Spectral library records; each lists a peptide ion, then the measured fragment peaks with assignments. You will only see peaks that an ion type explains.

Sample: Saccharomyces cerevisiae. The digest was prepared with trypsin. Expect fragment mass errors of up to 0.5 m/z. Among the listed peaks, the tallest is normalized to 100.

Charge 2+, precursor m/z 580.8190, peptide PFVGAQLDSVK
217.18 26 a2
245.17 56 b2
333.26 5 y3
344.24 18 b3
401.26 9 b4
448.28 10 y4
472.30 8 b5
532.34 5 y10(2+)
561.37 7 y5
600.35 9 b6
671.42 6 y6-H2O
689.43 7 y6
713.43 4 b7
760.46 13 y7
817.48 100 y8
818.48 44 y8 13C
828.47 11 b8
829.47 4 b8 13C
897.49 4 b9-H2O
899.55 5 y9-NH3
915.50 8 b9
916.55 91 y9
917.55 29 y9 13C
1063.63 26 y10
1064.63 11 y10 13C
P(correct): 99%

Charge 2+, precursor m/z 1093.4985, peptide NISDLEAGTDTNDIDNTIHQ
315.15 28 b3
412.23 14 b4-H2O
430.23 54 b4
431.23 13 b4 13C
498.30 12 y4
543.32 24 b5
654.35 22 b6-H2O
672.35 56 b6
726.37 23 b7-NH3
727.37 76 y6
743.39 100 b7
744.39 38 b7 13C
783.40 23 b8-NH3
800.41 15 b8
878.95 12 y16(2+)
901.47 41 b9
979.97 61 y18(2+)
1084.55 13 parent-H2O(2+)
1386.61 12 y12
P(correct): 99%

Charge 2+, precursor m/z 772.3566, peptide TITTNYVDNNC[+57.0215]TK
316.23 29 b3
399.26 35 b4-H2O
417.28 11 b4
513.31 26 b5-H2O
531.32 13 b5
555.28 12 y9-H2O(2+)
636.32 25 y5
656.33 19 y11-H2O(2+)
665.33 44 y11(2+)
677.35 35 b6-NH3
694.38 18 b6
751.34 100 y6
752.35 58 y6 13C
763.39 24 parent-H2O(2+)
850.41 60 y7
851.42 31 y7 13C
1013.47 45 y8
1014.48 24 y8 13C
1127.53 13 y9
1228.59 21 y10
P(correct): 99%